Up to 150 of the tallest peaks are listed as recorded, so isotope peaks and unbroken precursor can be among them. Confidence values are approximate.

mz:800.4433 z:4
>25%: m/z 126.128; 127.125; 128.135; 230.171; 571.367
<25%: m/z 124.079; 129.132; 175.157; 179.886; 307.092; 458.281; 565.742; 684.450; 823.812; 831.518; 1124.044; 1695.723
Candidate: [TMT6plex]-EVLLFPAMK[TMT6plex]PEDNK[TMT6plex]PAAPAEGTSV
Reliability: uncertain, 60%
Observed mass: 3197.744 Da
Explained peaks: 126.128 tag reporter, 127.125 tag reporter, 128.135 tag reporter, 129.132 tag reporter, 230.171 intact tag, 458.281 b2, 571.367 b3, 684.450 b4, 831.518 b5

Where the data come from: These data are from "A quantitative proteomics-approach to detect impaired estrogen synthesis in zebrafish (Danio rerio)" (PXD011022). Organism(s): Danio rerio. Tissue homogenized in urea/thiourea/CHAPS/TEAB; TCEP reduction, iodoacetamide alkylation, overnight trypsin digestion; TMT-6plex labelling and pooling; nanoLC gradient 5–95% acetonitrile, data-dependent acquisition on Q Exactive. The sample: material: testis; time: 21 days exposure. Digestion was done with trypsin. These spectra were measured on Q Exactive.